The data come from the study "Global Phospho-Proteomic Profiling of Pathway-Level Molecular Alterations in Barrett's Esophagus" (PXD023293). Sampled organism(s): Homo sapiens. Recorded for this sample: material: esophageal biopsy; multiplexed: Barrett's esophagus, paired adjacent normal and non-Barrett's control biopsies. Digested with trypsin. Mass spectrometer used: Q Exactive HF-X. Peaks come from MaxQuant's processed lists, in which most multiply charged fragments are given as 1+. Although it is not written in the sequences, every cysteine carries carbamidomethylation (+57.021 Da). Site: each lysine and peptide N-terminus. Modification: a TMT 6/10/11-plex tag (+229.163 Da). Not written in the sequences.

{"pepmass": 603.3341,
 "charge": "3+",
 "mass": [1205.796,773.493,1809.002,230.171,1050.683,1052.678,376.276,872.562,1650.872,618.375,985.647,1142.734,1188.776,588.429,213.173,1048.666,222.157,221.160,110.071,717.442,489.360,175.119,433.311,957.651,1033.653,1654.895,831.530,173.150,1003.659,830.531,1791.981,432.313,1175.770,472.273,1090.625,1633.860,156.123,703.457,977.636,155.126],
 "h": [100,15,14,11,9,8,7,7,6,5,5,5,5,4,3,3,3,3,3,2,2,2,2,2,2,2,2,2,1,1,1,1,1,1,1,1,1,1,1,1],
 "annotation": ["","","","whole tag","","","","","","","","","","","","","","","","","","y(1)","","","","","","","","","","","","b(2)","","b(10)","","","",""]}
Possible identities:
1) QNPEMFKQTAR | tentative, 60%
Precursor neutral mass: 1806.980 Da